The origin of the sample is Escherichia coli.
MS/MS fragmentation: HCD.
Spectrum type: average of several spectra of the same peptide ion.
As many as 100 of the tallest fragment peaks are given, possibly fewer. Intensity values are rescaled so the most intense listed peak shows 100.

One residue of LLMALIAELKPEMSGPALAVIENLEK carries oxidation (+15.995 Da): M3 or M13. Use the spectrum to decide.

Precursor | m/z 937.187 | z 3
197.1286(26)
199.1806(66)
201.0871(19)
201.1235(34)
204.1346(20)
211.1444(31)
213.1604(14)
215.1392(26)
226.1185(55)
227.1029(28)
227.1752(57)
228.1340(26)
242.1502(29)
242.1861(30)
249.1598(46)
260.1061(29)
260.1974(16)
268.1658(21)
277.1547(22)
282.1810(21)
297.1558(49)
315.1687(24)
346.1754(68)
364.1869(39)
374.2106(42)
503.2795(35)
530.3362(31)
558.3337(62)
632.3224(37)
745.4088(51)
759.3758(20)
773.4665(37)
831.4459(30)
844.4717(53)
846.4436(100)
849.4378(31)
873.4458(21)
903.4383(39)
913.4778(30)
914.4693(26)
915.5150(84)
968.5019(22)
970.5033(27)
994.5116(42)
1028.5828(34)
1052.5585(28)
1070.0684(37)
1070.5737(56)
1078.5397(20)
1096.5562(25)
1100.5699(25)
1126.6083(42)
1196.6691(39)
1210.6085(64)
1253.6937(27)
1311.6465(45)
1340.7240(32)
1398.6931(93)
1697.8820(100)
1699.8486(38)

Result: site M3, LLM(ox)ALIAELKPEMSGPALAVIENLEK. The fragment evidence, b3+ at 374.2106, b5+ at 558.3337 and y16+ at 1697.8820, agrees with M3 but not with M13.

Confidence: 0.99
Labelled peaks:
a2+ 199.1806
internal-GPA 226.1185
b2+ 227.1752
internal-PAL 282.1810
b3+ 374.2106
y4+ 503.2795
a5+ 530.3362
b5+ 558.3337
y5+ 632.3224
y6+ 745.4088
y7+ 844.4717
y16++ 849.4378
y17++ 913.4778
y8+ 915.5150
y9+ 1028.5828
y20++ 1070.0684
y20++ 13C 1070.5737
y21++ 1126.6083
y11+ 1196.6691
y12+ 1253.6937
y13+ 1340.7240
y16+ 1697.8820